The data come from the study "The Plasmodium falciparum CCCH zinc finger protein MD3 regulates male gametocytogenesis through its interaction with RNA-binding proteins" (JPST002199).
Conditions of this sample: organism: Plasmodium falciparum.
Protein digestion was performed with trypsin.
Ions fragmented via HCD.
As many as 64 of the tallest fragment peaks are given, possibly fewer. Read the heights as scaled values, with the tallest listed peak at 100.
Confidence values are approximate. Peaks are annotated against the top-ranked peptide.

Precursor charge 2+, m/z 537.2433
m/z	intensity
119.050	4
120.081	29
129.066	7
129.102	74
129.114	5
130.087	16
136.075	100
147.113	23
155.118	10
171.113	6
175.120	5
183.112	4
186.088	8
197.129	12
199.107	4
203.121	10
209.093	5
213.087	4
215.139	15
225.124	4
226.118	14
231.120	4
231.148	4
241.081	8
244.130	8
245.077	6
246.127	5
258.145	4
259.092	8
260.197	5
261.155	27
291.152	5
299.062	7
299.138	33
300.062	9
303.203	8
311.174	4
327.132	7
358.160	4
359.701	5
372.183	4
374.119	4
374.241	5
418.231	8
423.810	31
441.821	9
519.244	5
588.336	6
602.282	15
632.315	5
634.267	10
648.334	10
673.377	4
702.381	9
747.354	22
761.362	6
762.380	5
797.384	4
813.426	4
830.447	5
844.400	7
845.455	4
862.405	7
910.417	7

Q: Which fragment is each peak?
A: 147.113 [y1 +K], 261.155 [y2 +N], 519.244 [y4 +EE], 634.267 [y5 +D], 747.354 [y6 +L], 910.417 [y7 +Y], 327.132 [b2 +YY], 129.102 [y1-H2O], 130.087 [y1-NH3], 244.130 [y2-NH3], 372.183 [y3-H2O], 299.138 [a2], 358.160 [int(LDE)], 374.119 [int(DEE)], 136.075 [imm(Y)]

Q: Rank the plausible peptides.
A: YYLDEENK, 0.99